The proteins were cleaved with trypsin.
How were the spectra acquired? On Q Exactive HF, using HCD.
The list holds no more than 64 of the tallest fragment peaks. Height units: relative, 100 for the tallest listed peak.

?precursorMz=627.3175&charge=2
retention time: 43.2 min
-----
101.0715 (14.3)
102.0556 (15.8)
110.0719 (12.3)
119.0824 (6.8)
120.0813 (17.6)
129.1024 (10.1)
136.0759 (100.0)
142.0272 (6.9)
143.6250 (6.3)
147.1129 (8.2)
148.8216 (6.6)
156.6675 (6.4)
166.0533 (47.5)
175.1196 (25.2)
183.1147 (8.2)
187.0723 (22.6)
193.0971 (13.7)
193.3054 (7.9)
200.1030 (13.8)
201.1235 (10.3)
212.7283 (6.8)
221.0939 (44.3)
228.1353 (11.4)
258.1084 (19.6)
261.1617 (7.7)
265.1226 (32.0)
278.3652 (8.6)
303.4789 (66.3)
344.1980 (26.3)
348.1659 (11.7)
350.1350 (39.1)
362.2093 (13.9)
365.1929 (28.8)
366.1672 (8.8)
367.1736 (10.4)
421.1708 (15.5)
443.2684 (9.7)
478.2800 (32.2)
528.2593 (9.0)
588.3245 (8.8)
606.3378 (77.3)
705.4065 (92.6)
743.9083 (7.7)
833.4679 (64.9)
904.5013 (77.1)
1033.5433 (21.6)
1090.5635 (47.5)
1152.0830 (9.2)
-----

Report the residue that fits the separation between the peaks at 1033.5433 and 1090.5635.
Gap: 57.0202 | Match: glycine (G) | Residue mass: 57.0215

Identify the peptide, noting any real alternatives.
YGEAQVQIW[Trp->Kynurenin]R (0.90)

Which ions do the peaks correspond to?
mz,ion
101.0715,Q immonium
102.0556,E immonium
136.0759,Y immonium
175.1196,y1
187.0723,internal GE
193.0971,a2
200.1030,internal AQ
221.0939,b2
228.1353,internal QV
258.1084,internal GEA
348.1659,y2-NH3
350.1350,b3
365.1929,y2
421.1708,b4
478.2800,y3
588.3245,y4-H2O
606.3378,y4
705.4065,y5
833.4679,y6
904.5013,y7
1033.5433,y8
1090.5635,y9

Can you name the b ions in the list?
b2, b3 and b4.